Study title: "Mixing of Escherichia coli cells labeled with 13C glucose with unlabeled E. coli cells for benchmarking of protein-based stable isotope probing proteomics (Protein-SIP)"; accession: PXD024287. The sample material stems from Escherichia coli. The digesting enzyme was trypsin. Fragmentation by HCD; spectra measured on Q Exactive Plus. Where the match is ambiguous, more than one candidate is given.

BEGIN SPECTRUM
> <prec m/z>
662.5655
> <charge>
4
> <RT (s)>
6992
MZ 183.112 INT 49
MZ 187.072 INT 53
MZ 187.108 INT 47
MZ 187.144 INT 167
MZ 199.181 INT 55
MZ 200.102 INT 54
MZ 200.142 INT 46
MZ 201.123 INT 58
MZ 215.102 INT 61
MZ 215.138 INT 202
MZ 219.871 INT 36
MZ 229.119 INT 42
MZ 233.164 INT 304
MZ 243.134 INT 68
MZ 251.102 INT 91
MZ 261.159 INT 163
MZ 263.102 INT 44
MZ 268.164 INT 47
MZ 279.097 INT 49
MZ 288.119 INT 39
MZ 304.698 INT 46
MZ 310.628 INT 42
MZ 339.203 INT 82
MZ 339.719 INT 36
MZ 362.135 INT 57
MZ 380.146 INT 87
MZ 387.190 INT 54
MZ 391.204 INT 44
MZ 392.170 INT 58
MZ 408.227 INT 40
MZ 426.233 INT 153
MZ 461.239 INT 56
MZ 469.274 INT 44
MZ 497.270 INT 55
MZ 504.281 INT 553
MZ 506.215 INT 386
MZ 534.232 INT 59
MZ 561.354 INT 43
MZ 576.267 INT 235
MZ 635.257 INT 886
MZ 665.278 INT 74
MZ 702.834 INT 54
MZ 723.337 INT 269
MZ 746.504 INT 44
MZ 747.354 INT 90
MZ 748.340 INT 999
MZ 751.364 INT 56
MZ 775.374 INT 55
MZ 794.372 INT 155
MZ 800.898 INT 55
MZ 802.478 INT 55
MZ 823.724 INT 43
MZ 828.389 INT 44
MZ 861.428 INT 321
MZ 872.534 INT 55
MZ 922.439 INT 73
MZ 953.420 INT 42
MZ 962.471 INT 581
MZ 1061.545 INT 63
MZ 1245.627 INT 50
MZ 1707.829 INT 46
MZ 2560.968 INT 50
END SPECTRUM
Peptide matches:
  FIEADFAQVDYTDAVTILENC(cam)GR: 0.99
Theoretical neutral mass: 2646.2272 Da
Error: +2.2 ppm
Matched intensity: 73%
Bonds covered: 13 of 22
Organism: Escherichia coli
Stretches of unproven order: F1-I2, E3-A4, V9-A14, C21-R23
Peak identities: internal VT-H2O 183.112, internal AD 187.072, internal VD-CO 187.108, internal TI-CO 187.144, internal AQ 200.102, internal VT 201.123, internal VD 215.102, internal TI 215.138, a(2)+ 233.164, internal IE 243.134, internal DY-CO 251.102, b(2)+ 261.159, internal DF 263.102, internal DY 279.097, internal TDA 288.119, internal DYT-H2O 362.135, internal DYT 380.146, internal TDAV 387.190, y(3)+ 392.170, b(4)+ 461.239, y(4)+ 506.215, b(5)+ 576.267, y(5)+ 635.257, b(6)+ 723.337, y(13)-H2O++ 747.354, y(6)+ 748.340, b(7)+ 794.372, y(7)+ 861.428, b(8)+ 922.439, y(8)+ 962.471, y(9)+ 1061.545